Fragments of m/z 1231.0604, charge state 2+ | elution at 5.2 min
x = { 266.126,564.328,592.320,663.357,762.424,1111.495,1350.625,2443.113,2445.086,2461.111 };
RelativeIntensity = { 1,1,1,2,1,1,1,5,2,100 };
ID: GVLQGHAVQETDDTSHQEAACHK
Confidence: 0.60
Next best: another sequence or form (0.40)
Observed mass: 2460.106 Da
Fragment matches: y10 (1111.50), b6 (592.32), b7 (663.36), b8 (762.42), b13 (1350.63), a6 (564.33), p (2461.11)

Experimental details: Recorded for this sample: strain: Vero; material: cell culture supernatant; extract: SP3 bead-based trypsin digest. Peptides were produced with trypsin as the protease. Spectrometer: Q Exactive.